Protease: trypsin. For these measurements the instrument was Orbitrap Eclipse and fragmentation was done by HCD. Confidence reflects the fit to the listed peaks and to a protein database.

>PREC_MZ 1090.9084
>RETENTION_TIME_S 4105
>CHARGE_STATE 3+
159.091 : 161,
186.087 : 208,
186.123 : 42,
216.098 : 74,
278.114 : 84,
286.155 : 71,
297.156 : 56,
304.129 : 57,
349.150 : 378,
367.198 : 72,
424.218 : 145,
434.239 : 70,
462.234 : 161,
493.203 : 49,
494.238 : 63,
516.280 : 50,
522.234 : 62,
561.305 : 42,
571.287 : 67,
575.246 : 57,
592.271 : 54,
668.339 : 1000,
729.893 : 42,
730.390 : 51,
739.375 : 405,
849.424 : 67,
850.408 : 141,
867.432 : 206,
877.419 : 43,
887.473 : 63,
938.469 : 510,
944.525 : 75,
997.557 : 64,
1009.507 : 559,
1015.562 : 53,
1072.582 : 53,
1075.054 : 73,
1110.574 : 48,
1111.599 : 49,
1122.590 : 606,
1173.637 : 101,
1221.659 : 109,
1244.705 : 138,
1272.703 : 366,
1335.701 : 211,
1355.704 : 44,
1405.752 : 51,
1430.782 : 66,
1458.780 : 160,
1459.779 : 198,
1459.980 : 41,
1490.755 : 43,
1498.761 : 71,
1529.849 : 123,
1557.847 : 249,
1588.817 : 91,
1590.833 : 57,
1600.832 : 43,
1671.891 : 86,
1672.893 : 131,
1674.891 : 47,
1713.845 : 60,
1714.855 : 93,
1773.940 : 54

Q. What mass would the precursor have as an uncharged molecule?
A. M = (m/z − 1.00728) × 3 = 3269.703 Da.

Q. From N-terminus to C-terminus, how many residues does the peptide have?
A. Its length is 31 residues.

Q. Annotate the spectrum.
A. 367.20: y_3, 424.22: y_4, 571.29: y_5, 668.34: y_6, 739.38: y_7, 867.43: y_8, 938.47: y_9, 1009.51: y_10, 1122.59: y_11, 1221.66: y_12, 1335.70: y_13, 1498.76: y_14, 1713.85: y_16, 1355.70: y_26^2, 186.09: b_2, 349.15: b_3, 462.23: b_4, 561.31: b_5, 944.53: b_9, 1015.56: b_10, 1072.58: b_11, 1173.64: b_12, 1272.70: b_13, 1458.78: b_14, 729.89: b_14^2, 1557.85: b_15, 1671.89: b_16, 1075.05: b_20^2, 850.41: y_8-NH3, 997.56: b_10-H2O, 434.24: a_4, 1244.71: a_13, 1430.78: a_14, 1529.85: a_15, 216.10: int NT, 278.11: int NY, 286.16: int VW, 297.16: int QAP, 493.20: int NTYN, 522.23: int PFGGY, 159.09: W immonium, 730.39: b_14^2+i, 1459.78: b_14+i, 1672.89: b_16+i, 1714.86: y_16+i

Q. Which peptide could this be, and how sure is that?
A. ANYIVGGLRAGTVWVNTYNVLAAQAPFGGYK
Match confidence: 99%

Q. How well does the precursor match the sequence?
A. A theoretical m/z of 1090.9068 puts the error at +1.5 ppm.

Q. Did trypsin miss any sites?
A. 1 (after R9).

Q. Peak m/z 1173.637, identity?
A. m/z 1173.637: b_12, the first 12 residues (ANYIVGGLRAGT), charge 1+.

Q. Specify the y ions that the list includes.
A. y3, y4, y5, y6, y7, y8, y9, y10, y11, y12, y13, y14, y16 and y26.